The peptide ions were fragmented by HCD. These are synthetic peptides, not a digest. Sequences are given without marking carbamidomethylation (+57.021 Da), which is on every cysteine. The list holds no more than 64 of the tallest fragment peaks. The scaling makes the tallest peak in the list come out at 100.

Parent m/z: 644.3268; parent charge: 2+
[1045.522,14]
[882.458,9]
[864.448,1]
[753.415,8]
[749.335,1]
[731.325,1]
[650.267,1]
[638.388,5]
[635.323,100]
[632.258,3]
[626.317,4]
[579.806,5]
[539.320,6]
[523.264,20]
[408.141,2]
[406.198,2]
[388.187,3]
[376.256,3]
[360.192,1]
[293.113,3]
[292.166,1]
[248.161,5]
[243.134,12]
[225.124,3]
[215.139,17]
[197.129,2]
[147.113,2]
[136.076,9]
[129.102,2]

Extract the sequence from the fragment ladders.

The precursor ion (m/z 644.3268, charge 2+) has a neutral mass of 1286.639 Da.

From the C-terminus, the y series, with water plus one proton (19.018) as its origin:
y1 147.113: +128.095 = K
y2 248.161: +101.048 = T
y3 376.256: +128.095 = K
y4 539.320: +163.064 = Y
y5 638.388: +99.068 = V
y6 753.415: +115.027 = D
y7 882.458: +129.043 = E
y8 1045.522: +163.064 = Y
Last y ion to MH+: 242.12 = a gap that may be E + L/I, or K + N (this step gives no order)

b ions: N-terminus first, starting mass one proton (1.007):
b2 243.134: +242.127 = a gap that may be E + L/I, or K + N (this step gives no order)
b3 406.198: +163.064 = Y
b5 650.267: +244.069 = a gap that may be D + E, or M(+15.99) + P (this step gives no order)
b6 749.335: +99.068 = V

From these steps alone: <242.127>YEDVYKTK.

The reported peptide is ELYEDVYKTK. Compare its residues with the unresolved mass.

- EL: calculated 242.127, observed 242.127
Peptide mass: 1286.639 Da (calculated).

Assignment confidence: 99%
Interpreted peaks: 129.102 (y1-H2O), 136.076 (immonium Y), 147.113 (y1), 215.139 (a2), 225.124 (b2-H2O), 243.134 (b2), 248.161 (y2), 292.166 (int(YK)), 293.113 (int(YE)), 376.256 (y3), 388.187 (b3-H2O), 406.198 (b3), 408.141 (int(YED)), 523.264 (y8(2+)), 539.320 (y4), 579.806 (y9(2+)), 632.258 (b5-H2O), 635.323 (parent-H2O(2+)), 638.388 (y5), 650.267 (b5), 731.325 (b6-H2O), 749.335 (b6), 753.415 (y6), 864.448 (y7-H2O), 882.458 (y7), 1045.522 (y8)